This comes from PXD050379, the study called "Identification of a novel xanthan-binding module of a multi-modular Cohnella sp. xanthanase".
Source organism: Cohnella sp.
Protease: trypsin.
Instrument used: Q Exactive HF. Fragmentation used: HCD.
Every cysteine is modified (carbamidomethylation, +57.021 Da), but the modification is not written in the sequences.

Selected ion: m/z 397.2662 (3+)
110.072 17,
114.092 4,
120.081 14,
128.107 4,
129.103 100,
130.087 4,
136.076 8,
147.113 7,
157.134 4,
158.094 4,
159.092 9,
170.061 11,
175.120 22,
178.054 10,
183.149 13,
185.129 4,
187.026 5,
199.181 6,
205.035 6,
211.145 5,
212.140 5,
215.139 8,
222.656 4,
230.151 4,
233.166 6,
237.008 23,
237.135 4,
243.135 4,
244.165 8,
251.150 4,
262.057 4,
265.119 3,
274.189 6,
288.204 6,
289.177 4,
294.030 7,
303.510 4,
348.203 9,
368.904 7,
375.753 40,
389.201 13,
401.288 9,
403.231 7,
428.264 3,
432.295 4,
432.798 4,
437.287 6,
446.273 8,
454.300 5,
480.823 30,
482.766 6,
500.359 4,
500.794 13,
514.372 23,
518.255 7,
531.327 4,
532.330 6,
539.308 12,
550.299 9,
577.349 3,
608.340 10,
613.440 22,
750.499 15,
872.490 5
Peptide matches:
1. TKPLHVLLLR	high
Mods: none
Formula: C56H100N16O12
Cleavages seen: 8 of 9
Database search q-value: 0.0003
Source protein: DUF1802 family protein (KB449_07395, A0ABT6TEN1)
Position in protein: 124-133
Stretches of unproven order: T1-K2
Peaks accounted for: 375.75 = y6(2+); 480.82 = y8(2+); 514.37 = y4; 613.44 = y5; 175.12 = y1; 110.07 = imm. H; 750.50 = y6; 401.29 = y3; 348.20 = PLH internal; 288.20 = y2; 212.14 = b2-H2O; 289.18 = b5(2+); 230.15 = b2; 432.80 = y7(2+) iso1; 432.30 = y7(2+); 158.09 = y1-NH3; 577.35 = b5